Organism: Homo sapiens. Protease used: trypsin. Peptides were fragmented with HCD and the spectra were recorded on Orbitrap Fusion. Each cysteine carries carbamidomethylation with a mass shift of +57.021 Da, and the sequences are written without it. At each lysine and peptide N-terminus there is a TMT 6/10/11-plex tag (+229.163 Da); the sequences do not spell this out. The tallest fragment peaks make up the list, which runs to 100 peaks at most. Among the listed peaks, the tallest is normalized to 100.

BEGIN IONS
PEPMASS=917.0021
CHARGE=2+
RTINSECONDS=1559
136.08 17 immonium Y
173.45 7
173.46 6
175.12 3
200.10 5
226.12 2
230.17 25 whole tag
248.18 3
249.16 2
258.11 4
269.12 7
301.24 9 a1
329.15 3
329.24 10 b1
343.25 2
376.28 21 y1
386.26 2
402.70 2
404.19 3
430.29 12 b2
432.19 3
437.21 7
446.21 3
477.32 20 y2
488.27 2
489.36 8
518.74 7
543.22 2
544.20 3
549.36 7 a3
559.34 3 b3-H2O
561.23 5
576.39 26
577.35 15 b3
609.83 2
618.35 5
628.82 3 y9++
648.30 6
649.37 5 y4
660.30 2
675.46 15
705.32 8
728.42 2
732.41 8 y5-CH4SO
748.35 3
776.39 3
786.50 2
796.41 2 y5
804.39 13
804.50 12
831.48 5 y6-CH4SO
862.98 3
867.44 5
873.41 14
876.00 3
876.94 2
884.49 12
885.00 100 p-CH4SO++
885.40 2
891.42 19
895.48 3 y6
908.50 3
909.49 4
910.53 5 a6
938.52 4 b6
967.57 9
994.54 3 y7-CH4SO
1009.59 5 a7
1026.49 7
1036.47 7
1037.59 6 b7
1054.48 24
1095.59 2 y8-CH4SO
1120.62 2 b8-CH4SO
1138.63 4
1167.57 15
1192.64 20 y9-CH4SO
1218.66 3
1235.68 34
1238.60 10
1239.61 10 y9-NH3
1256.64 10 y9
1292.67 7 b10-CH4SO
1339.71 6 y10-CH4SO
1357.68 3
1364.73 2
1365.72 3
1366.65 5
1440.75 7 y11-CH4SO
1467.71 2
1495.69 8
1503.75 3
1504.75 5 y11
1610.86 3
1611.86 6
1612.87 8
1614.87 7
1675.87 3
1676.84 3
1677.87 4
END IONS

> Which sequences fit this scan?
VTFPTYVM(ox)GDTK
Posterior probability: 0.99
Alternatives: none

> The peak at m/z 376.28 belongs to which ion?
m/z 376.28 is due to y1, that is, the last residue (K), charge 1+.